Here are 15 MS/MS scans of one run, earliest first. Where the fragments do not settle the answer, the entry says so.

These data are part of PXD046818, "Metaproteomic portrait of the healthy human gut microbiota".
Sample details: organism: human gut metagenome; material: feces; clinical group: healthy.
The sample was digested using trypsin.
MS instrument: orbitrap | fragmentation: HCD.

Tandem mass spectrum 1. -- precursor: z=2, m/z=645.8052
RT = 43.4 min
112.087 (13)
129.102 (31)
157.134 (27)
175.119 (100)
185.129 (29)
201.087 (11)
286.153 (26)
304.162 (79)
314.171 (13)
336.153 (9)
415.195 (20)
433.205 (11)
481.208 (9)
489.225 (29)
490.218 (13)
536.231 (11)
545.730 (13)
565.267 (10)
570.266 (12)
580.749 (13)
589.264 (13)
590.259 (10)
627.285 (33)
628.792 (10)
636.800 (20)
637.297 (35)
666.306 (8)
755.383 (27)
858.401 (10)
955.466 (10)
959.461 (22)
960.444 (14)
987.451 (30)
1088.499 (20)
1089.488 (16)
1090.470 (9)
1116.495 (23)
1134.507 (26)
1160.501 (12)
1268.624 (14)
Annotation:
  175.12 y1 +R
  304.16 y2 +E
  433.21 y3 +E
  570.27 y4 +H
  627.29 y5 +G
  755.38 y6 +K
  955.47 y8 +AE
  589.26 y10++ +AE[Cation:Na]
  185.13 b2 +IA
  336.15 b3 +E[Cation:Na]
  536.23 b5 +AE
  858.40 b8 +KGH
  987.45 b9 +E
  1116.50 b10 +E
  286.15 y2-H2O
  415.20 y3-H2O
  1160.50 y10-NH3
  580.75 y10-NH3++
  157.13 a2
  959.46 a9
  1088.50 a10
  636.80 p-H2O++
  637.30 p-NH3++
  201.09 int. AE
  112.09 immonium R-NH3
Call: IAEAEKGHEER, carrying a sodium ion in place of a proton (+21.982 Da) at an undetermined site
Probability: 0.90
Observed mass: 1289.596 Da

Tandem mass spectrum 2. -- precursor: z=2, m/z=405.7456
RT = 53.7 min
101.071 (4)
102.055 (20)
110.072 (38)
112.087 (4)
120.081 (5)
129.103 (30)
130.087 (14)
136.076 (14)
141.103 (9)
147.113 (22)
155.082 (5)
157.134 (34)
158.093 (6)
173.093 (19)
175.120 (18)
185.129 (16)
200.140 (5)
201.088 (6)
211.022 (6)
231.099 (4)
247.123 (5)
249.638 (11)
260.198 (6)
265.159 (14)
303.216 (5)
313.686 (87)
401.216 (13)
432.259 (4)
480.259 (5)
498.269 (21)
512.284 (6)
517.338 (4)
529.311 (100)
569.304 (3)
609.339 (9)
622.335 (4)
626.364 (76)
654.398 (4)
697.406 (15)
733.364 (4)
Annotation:
  147.11 y1 +K
  260.20 y2 +L
  626.36 y6
  313.69 y6++
  185.13 b2 +AL
  480.26 b5 +HAS
  129.10 y1-H2O
  130.09 y1-NH3
  609.34 y6-NH3
  157.13 a2
  110.07 immonium H
Call: ALHASALK
Probability: 0.45
Other possibilities: LAAH[Oxidation]AAIK (prob. 0.10); another sequence or form (prob. 0.45)
Observed mass: 809.477 Da

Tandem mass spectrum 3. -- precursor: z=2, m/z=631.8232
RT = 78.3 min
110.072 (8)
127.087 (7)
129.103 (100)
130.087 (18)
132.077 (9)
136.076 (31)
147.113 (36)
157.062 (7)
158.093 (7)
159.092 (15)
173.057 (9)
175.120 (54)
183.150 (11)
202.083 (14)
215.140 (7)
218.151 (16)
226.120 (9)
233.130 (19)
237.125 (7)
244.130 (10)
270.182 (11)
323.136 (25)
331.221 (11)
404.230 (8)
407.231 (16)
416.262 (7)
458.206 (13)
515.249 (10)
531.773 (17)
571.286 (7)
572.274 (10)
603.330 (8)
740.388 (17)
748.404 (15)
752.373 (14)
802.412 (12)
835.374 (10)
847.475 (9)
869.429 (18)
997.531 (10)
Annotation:
  175.12 y1 +R
  603.33 y4 +EWI
  740.39 y5 +H
  869.43 y6 +E
  997.53 y7 +K
  158.09 y1-NH3
  237.13 a2
  110.07 immonium H
  136.08 immonium Y
  159.09 immonium W
Call: YTKEHEWIR as its M+1 isotope
Probability: 0.99
PTMs: none; Observed mass: 1261.632 Da (M+1 peak); Order not fixed by the main ion series: Y1-T2, E6-I8

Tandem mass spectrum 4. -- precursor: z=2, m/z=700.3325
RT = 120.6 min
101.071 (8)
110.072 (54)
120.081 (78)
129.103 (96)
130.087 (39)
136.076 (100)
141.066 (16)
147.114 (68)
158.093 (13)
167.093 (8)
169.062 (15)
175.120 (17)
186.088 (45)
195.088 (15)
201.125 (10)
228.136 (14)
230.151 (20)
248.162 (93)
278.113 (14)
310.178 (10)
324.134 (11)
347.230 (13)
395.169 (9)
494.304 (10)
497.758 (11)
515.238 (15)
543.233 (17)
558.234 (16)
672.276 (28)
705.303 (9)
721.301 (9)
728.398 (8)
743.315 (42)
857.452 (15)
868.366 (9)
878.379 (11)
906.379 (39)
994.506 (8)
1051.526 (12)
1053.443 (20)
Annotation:
  147.11 y1 +K
  248.16 y2 +T
  347.23 y3 +V
  494.30 y4 +F
  728.40 y6 +AY
  857.45 y7 +E
  994.51 y8 +H
  497.76 y8++
  1051.53 y9 +G
  186.09 b2 +AN
  543.23 b5 +YGH
  672.28 b6 +E
  743.32 b7 +A
  906.38 b8 +Y
  1053.44 b9 +F
  129.10 y1-H2O
  130.09 y1-NH3
  230.15 y2-H2O
  169.06 b2-NH3
  158.09 a2
  515.24 a5
  878.38 a8
  167.09 int. GH-CO
  195.09 int. GH
  201.13 int. VT
  278.11 int. NY
  324.13 int. GHE
  395.17 int. GHEA
  110.07 immonium H
  120.08 immonium F
  136.08 immonium Y
Call: ANYGHEAYFVTK
Probability: 0.99
PTMs: none; Mass error: -4.5 ppm; Observed mass: 1398.650 Da; Order not fixed by the main ion series: A1-N2

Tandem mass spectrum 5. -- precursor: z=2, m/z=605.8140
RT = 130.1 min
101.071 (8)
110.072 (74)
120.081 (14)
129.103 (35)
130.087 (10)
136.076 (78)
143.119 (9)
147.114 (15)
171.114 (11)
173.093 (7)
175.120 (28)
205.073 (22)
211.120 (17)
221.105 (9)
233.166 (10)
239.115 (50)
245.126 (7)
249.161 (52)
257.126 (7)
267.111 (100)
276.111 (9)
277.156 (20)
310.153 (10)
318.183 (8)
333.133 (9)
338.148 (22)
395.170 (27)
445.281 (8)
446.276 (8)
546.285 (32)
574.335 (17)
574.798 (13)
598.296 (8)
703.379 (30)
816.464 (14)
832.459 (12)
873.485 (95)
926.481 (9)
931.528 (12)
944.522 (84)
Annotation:
  175.12 y1 +R
  446.28 y4 +AIS
  574.34 y5 +Q
  703.38 y6 +E
  816.46 y7 +I
  873.49 y8 +G
  944.52 y9 +A
  267.11 b2 +[Formyl]-TH
  338.15 b3 +A
  395.17 b4 +G
  245.13 y2-NH3
  239.12 a2
  310.15 a3
  143.12 int. GI-CO
  171.11 int. GI
  101.07 immonium Q
  110.07 immonium H
Call: [Formyl]-THAGIEQAISR
Probability: 0.70
Other possibilities: T[Formyl]HAGIEQAISR (prob. 0.15)
Observed mass: 1209.613 Da

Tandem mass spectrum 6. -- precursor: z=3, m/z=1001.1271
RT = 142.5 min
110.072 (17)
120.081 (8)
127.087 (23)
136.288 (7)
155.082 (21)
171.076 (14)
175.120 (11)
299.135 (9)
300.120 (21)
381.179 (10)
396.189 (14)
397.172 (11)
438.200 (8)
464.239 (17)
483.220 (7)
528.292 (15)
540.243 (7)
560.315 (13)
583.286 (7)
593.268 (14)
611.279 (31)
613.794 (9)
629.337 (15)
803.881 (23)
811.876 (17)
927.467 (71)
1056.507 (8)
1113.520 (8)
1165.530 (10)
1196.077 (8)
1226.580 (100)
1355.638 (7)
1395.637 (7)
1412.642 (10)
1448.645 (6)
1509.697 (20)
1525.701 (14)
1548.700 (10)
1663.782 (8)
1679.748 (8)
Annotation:
  175.12 y1 +R
  528.29 y6
  629.34 y7 +T
  927.47 y10 +P[Oxidation]GQ
  464.24 y10++
  1056.51 y11 +E
  1113.52 y12 +G
  1226.58 y13 +P[Oxidation]
  613.79 y13++
  1355.64 y14 +E
  1412.64 y15 +G
  1509.70 y16 +P
  803.88 y17++ +P
  1663.78 y18 +G
  155.08 b2 +GP
  396.19 b5 +P[Oxidation]GA
  483.22 b6 +S
  540.24 b7 +G
  611.28 b8 +A
  1395.64 b16
  593.27 b8-H2O
  127.09 a2
  583.29 a8
  171.08 int. P[Oxidation]G
  299.14 int. P[Oxidation]GQ
  300.12 int. GEP[Oxidation]
  381.18 int. PPGE
  397.17 int. PGEP[Oxidation]
  120.08 immonium F
Call: GPP[Oxidation]GASGAP[Oxidation]GPQGFQGPPGEP[Oxidation]GEP[Oxidation]GQTGPAGAR
Probability: 0.65
Other possibilities: another sequence or form (prob. 0.35)
Observed mass: 3000.359 Da

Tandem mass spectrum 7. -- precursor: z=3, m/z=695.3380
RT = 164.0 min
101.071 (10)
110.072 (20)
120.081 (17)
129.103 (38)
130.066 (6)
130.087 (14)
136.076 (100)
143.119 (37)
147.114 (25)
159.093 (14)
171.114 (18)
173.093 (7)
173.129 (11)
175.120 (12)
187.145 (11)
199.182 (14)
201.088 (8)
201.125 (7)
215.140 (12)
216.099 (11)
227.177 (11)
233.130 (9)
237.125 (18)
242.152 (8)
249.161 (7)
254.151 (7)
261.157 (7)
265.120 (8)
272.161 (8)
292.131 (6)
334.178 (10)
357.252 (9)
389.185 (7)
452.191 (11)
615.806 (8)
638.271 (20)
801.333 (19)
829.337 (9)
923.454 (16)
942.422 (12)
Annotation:
  147.11 y1 +K
  615.81 y12++
  171.11 b2 +GI
  272.16 b3 +T
  129.10 y1-H2O
  130.09 y1-NH3
  254.15 b3-H2O
  143.12 a2
  173.13 int. TV-CO
  187.15 int. IT-CO
  201.13 int. TV
  215.14 int. IT
  216.10 int. TN
  237.13 int. TY-CO
  265.12 int. TY
  110.07 immonium H
  120.08 immonium F
  136.08 immonium Y
Call: GITYTNFGP[Oxidation]GMSMGHTVAVK
Probability: 0.30
Other possibilities: GITYTNFGPGMSM[Oxidation]GHTVAVK (prob. 0.20); GITYTNFGPGM[Oxidation]SMGHTVAVK (prob. 0.10); another sequence or form (prob. 0.40)
Observed mass: 2082.992 Da

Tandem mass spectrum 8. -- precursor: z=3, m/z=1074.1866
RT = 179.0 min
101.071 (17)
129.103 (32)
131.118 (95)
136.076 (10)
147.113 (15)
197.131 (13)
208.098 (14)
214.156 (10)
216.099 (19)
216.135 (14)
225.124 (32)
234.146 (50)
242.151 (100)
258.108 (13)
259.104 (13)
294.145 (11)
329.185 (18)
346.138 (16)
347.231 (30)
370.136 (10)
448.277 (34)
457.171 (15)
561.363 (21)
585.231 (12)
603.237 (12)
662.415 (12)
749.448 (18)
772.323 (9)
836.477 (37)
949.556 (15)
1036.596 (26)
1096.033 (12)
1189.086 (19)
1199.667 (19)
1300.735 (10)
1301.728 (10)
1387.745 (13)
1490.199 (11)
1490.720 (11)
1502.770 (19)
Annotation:
  147.11 y1 +K
  234.15 y2 +S
  347.23 y3 +L
  448.28 y4 +T
  561.36 y5 +L
  662.42 y6 +T
  749.45 y7 +S
  836.48 y8 +S
  949.56 y9 +L
  1036.60 y10 +S
  1199.67 y11 +Y
  1387.75 y13 +ST
  1502.77 y14 +D
  1096.03 y20++
  1189.09 y22++ +SV
  1490.20 y28++
  242.15 b2 +LQ
  329.19 b3 +S
  129.10 y1-H2O
  216.14 y2-H2O
  225.12 b2-NH3
  214.16 a2
  216.10 int. QS
  258.11 int. QE
  259.10 int. SGN
  346.14 int. SGNS
  101.07 immonium Q
  136.08 immonium Y
Call: LQSGNSQESVTEQDSKDSTYSLSSTLTLSK
Probability: 0.99
PTMs: none; Mass error: +3.5 ppm; Observed mass: 3219.538 Da; Order not fixed by the main ion series: L1-Q2, G4-E8, S9-V10, T11-K16, S18-T19

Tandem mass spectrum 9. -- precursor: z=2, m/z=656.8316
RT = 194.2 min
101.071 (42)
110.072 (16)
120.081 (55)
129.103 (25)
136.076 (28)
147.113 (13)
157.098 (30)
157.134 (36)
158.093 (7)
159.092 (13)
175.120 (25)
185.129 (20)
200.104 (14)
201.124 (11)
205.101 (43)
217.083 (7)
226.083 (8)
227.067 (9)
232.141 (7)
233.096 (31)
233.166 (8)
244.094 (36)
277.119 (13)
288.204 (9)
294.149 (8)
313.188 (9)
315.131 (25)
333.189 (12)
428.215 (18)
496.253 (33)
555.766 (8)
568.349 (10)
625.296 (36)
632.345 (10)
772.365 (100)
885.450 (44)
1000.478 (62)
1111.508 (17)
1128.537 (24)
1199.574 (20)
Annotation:
  147.11 y1 +K
  294.15 y2 +M[Oxidation]
  632.35 y5 +PLQ
  233.10 b2 +TM
  129.10 y1-H2O
  277.12 y2-NH3
  568.35 y5-CH4SO
  1000.48 b9-NH3
  205.10 a2
  101.07 immonium Q
  120.08 immonium F
Call: TMLFDAPLQM[Oxidation]K as its M+2 isotope
Probability: 0.55
Other possibilities: AIENFYISNNK (prob. 0.10); another sequence or form (prob. 0.35)
Observed mass: 1311.649 Da (M+2 peak)

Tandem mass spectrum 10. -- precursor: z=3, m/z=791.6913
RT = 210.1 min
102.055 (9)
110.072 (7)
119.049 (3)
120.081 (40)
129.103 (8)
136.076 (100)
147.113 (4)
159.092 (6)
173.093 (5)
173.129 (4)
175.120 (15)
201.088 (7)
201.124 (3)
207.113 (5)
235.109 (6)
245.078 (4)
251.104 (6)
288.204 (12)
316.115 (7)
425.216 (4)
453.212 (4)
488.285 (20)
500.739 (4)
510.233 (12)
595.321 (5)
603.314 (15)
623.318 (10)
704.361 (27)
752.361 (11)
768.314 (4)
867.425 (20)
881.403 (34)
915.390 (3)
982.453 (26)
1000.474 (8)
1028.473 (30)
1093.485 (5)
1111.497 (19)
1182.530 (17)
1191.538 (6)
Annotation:
  147.11 y1 +K
  1182.53 y10
  201.12 b2 +LS
  453.21 b4 +DH
  510.23 b5 +G
  623.32 b6 +I
  752.36 b7 +E
  881.40 b8 +E
  1028.47 b9 +F
  1191.54 b10 +Y
  129.10 y1-H2O
  173.13 a2
  425.22 a4
  595.32 a6
  1000.47 a9
  173.09 int. AE-CO
  201.09 int. AE
  207.11 int. YA-CO
  235.11 int. YA
  245.08 int. ED
  316.12 int. AED
  102.06 immonium E
  110.07 immonium H
  120.08 immonium F
  136.08 immonium Y
Call: LSDHGIEEFYAEDYT[Formyl]DAEIK
Probability: 0.80
Other possibilities: another sequence or form (prob. 0.20)
Observed mass: 2372.052 Da

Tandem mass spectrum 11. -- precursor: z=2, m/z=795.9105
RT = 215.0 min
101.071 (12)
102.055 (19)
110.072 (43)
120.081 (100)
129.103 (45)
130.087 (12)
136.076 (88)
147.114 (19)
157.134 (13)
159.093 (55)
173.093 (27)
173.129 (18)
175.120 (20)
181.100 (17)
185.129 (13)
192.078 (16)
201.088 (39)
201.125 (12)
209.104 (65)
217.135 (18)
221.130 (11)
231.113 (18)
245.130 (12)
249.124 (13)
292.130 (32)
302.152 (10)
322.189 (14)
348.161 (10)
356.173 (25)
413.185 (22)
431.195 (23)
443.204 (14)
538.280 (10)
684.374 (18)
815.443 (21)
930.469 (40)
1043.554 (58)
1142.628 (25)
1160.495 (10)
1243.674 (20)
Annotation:
  815.44 y7
  930.47 y8 +D
  1043.55 y9 +I
  1142.63 y10 +V
  1243.67 y11 +T
  201.09 b2 +EA
  348.16 b3 +F
  431.20 b4-H2O
  102.06 a1
  173.09 a2
  443.20 int. NRDG
  101.07 immonium Q
  120.08 immonium F
Call: EAFTVIDQNRDGII
Probability: 0.90
PTMs: none; Mass error: +0.9 ppm; Observed mass: 1589.806 Da; Order not fixed by the main ion series: E1-A2, Q8-I14

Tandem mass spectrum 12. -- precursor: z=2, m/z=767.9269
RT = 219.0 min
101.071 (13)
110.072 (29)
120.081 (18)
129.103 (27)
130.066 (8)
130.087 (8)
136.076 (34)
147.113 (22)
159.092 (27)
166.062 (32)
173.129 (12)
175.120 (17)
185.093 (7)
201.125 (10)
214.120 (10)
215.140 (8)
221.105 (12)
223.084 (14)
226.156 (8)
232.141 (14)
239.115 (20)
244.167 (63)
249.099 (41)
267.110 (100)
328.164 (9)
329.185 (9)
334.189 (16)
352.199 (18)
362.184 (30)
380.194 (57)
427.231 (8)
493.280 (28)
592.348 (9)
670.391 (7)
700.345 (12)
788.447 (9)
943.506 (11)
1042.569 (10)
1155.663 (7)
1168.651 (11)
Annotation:
  147.11 y1 +K
  244.17 y2 +P
  670.39 y7
  943.51 y9 +SW
  1042.57 y10 +V
  1155.66 y11 +I
  166.06 b1 +[Formyl]-H
  267.11 b2 +T
  380.19 b3 +I
  493.28 b4 +I
  592.35 b5 +V
  129.10 y1-H2O
  130.09 y1-NH3
  226.16 y2-H2O
  249.10 b2-H2O
  362.18 b3-H2O
  239.12 a2
  352.20 a3
  214.12 int. VN
  215.14 int. TI
  328.16 int. GGVN
  110.07 immonium H
  159.09 immonium W
Call: [Formyl]-HTIIVSWGGVNVPK
Probability: 0.90
PTMs: formylation on the N-terminus; Mass error: +5.8 ppm; Observed mass: 1533.839 Da; Order not fixed by the main ion series: S6-W7, G8-V12

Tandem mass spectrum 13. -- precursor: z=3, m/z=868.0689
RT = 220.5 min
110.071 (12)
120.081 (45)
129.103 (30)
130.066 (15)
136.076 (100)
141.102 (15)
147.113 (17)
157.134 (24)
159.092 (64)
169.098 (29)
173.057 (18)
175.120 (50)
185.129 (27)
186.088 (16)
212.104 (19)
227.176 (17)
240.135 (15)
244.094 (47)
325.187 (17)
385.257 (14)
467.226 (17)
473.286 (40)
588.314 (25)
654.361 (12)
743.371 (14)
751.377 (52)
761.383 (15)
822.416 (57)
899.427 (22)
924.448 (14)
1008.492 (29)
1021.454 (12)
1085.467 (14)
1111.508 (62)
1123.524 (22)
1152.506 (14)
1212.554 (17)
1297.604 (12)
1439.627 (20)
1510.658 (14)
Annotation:
  175.12 y1 +R
  473.29 y4 +QGI
  588.31 y5 +D
  751.38 y6 +Y
  822.42 y7 +A
  1008.49 y8 +W
  1123.52 y9 +D
  1439.63 y13
  1510.66 y14 +A
  761.38 b8
  924.45 b9 +Y
  743.37 b8-H2O
  141.10 int. PA-CO
  169.10 int. PA
  186.09 int. QG
  212.10 int. GPG
  240.14 int. PAA
  244.09 int. DQ
  136.08 immonium Y
  159.09 immonium W
Call: YGPGATTIYPAAGGSDDWAYDQGIR
Probability: 0.90
PTMs: none; Mass error: +2.9 ppm; Observed mass: 2601.185 Da; Order not fixed by the main ion series: Y1-I8, P10-A11, G13-D16, Q22-I24

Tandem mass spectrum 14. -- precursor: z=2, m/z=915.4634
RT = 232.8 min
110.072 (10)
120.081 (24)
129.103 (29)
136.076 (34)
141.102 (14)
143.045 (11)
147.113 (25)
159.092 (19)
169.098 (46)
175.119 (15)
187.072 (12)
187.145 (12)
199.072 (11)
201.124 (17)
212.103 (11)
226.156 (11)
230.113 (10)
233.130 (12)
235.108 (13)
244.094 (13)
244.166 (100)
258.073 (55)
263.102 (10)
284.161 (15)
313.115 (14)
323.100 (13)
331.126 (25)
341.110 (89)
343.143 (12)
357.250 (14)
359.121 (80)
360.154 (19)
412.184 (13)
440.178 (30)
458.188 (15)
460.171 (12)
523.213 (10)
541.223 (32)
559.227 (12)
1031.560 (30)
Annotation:
  147.11 y1 +K
  244.17 y2 +P
  357.25 y3 +I
  143.05 b2 +[Formyl]-GG
  258.07 b3 +D
  359.12 b4 +T
  458.19 b5 +V
  129.10 y1-H2O
  226.16 y2-H2O
  341.11 b4-H2O
  440.18 b5-H2O
  541.22 b6-H2O
  331.13 a4
  201.12 int. TV
  212.10 int. TQ-H2O
  230.11 int. TQ
  244.09 int. NE
  460.17 int. NETD
Call: [Formyl]-GGDTVTLNETDLTQIPK
Probability: 0.90
PTMs: formylation on the N-terminus; Mass error: +3.7 ppm; Observed mass: 1828.912 Da; Order not fixed by the main ion series: G1-G2, T6-Q14

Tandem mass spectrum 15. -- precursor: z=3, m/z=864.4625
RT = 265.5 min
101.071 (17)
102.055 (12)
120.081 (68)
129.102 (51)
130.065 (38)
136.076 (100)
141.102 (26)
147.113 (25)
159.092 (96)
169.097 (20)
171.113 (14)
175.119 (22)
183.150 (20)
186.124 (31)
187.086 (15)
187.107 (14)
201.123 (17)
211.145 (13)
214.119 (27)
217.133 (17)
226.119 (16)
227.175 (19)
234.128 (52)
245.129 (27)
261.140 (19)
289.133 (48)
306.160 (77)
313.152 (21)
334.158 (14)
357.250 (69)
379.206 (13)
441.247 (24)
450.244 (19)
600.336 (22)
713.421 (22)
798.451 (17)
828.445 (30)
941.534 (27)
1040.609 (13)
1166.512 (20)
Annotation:
  147.11 y1 +K
  357.25 y3 +PI
  600.34 y6 +GGE
  713.42 y7 +L
  828.45 y8 +D
  941.53 y9 +I
  1040.61 y10 +V
  334.16 b2 +WF
  129.10 y1-H2O
  306.16 a2
  141.10 int. PA-CO
  169.10 int. PA
  171.11 int. LG
  183.15 int. PI-CO
  211.15 int. PI
  217.13 int. FP-CO
  226.12 int. PAG
  245.13 int. FP
  313.15 int. PAGS
  441.25 int. PAGSK
  101.07 immonium Q
  102.06 immonium E
  120.08 immonium F
  136.08 immonium Y
  159.09 immonium W
Call: WFPAGSKPFIYQEVIDLGGEPIK
Probability: 0.90
PTMs: none; Mass error: +7.1 ppm; Observed mass: 2590.366 Da; Order not fixed by the main ion series: W1-F2, P3-E13, G18-E20, P21-I22